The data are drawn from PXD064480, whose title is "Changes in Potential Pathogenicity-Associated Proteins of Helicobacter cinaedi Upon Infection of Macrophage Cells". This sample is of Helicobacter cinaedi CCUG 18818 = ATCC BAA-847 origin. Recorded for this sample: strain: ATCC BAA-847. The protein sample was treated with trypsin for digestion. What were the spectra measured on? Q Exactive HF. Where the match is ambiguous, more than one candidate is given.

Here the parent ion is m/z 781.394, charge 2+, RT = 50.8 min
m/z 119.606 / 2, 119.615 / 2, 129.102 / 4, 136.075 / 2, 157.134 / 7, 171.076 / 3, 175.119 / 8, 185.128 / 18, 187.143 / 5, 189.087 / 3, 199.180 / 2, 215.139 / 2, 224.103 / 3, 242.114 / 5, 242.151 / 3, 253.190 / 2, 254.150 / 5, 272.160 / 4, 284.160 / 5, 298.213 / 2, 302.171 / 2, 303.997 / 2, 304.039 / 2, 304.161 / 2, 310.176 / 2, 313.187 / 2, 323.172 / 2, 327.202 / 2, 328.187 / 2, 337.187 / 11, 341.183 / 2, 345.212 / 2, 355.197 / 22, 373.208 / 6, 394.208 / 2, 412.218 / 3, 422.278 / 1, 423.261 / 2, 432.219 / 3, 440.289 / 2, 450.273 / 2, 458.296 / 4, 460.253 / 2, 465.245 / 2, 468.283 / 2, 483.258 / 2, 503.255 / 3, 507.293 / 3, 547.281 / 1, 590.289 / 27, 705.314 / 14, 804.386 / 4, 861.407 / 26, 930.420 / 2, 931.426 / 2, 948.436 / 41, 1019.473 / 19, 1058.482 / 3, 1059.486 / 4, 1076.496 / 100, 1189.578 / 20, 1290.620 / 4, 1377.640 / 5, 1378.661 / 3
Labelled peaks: y1 at 175.119, y2 at 304.161, y3 at 432.219, y4 at 503.255, y5 at 590.289, y6 at 705.314, y7 at 804.386, y8 at 861.407, y9 at 948.436, y10 at 1019.473, y11 at 1076.496, y12 at 1189.578, y13 at 1290.620, b2 at 185.128, b3 at 272.160, b4 at 373.208, y9-18 at 930.420, y11-18 at 1058.482, b3-18 at 254.150, b4-18 at 355.197, b5-18 at 468.283, a2 at 157.134, a4 at 345.212, internal ST-18 at 171.076, internal TI-28 at 187.143, internal ST at 189.087, internal TI at 215.139, internal IGA at 242.151, internal STI-18 at 284.160, internal STI at 302.171, y9-18 M+1 at 931.426
Rank 1: IASTIGASGVDSAQER
Estimated confidence: 99%
Other possibilities: -
Molecular formula: C63H108N20O26 | Share of listed intensity explained: 80% | Bond coverage: 14 of 15 | Organism: Helicobacter cinaedi | Precursor neutral mass: 1560.773 Da